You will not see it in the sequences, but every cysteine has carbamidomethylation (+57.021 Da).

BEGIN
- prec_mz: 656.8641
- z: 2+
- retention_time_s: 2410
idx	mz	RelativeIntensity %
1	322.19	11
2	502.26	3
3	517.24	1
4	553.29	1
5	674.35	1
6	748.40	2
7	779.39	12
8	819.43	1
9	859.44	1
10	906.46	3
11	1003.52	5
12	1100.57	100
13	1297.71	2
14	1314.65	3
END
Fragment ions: 322.19 -> y2 +FR | 748.40 -> y6 | 819.43 -> y7 +A | 906.46 -> y8 +S | 1003.52 -> y9 +P | 502.26 -> y9(2+) | 1100.57 -> y10 +P | 517.24 -> y4-NH3
Best match: LVPPSALTPDFR
Confidence in the match: near certain, 99%
Calculated monoisotopic mass: 1311.7187 Da | Error: -3.8 ppm | Explained intensity: 87% | Bond coverage: 6 of 11 | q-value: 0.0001 | Protein match: Pyridine nucleotide-disulfide oxidoreductase domain-containing protein 2 (CCNA_03221, A0A0H3CEC1) | Order taken from the database: L1-V2, L7-D10, F11-R12

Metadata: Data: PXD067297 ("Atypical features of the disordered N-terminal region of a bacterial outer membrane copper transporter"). The origin of the sample is Caulobacter vibrioides NA1000. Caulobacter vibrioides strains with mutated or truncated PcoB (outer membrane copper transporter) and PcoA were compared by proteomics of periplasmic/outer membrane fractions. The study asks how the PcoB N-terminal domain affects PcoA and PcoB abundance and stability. Experimental condition: strain: NA1000; medium: PYE. Digested with trypsin. Measurements were performed with timsTOF Pro as the instrument.